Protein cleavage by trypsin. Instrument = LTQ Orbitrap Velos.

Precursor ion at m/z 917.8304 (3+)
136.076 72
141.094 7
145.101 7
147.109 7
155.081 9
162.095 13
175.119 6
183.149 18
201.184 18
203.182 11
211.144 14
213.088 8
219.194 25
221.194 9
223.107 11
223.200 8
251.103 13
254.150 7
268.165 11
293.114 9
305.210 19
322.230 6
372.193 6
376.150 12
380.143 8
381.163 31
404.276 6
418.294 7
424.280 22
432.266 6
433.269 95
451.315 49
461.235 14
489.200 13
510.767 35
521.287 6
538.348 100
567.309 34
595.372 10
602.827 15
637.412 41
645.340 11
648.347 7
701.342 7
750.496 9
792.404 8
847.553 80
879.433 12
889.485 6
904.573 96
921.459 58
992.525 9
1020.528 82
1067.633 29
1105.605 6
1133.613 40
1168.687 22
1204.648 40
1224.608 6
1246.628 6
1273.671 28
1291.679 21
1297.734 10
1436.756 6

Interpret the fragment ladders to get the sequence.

Precursor (3+) at m/z 917.8304: neutral mass 2750.469 Da.

y fragments, read from the C-terminus, starting with one water and one proton (19.018):
y1 451.315: +432.297 = K(+304.21)
y2 538.348: +87.033 = S
y3 637.412: +99.064 = V
y4 750.496: +113.084 = L/I
y5 847.553: +97.057 = P
y6 904.573: +57.020 = G
y7 1067.633: +163.060 = Y
y8 1168.687: +101.054 = T
y9 1297.734: +129.047 = E
End of the y ladder to MH+: 1453.74 = a gap, left open

b series, read from the N-terminus, starting from a proton (1.007):
b1 433.269: +432.262 = Q with the terminal +304.21
b3 645.340: +212.071 = perhaps D + P (order unknown)
b5 921.459: +276.119 = perhaps E + F (order unknown)
b6 1020.528: +99.069 = V
b7 1133.613: +113.085 = L/I
b8 1204.648: +71.035 = A
b9 1291.679: +87.031 = S

The complement of y 1297.734 lies 163.07 from b 1291.679: Y

These singly charged ions give only part of the sequence: (itraq8)-Q(212.071 Da)(276.119 Da)VLASYETYGPLVSK(itraq8). Any L could be I.

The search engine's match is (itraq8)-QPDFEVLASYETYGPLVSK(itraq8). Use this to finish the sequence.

- PD: calculated 212.080, observed 212.071
- FE: calculated 276.111, observed 276.119
The whole peptide comes to 2750.463 Da, against 2750.469 measured.

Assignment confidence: near certain, 99%
Peak identities:
mz,ion
136.076,imm(Y)
155.081,int GP
183.149,int PL-CO
211.144,int PL
213.088,int PD
223.107,int SY-CO
251.103,int SY
268.165,int GPL
293.114,int YE
305.210,tag ion
380.143,int SYE
424.280,y5++
433.269,b1
451.315,y1
489.200,int PDFE
538.348,y2
637.412,y3
645.340,b3
750.496,y4
847.553,y5
904.573,y6
921.459,b5
992.525,a6
1020.528,b6
1067.633,y7
1133.613,b7
1168.687,y8
1204.648,b8
1273.671,b9-H2O
1291.679,b9
1297.734,y9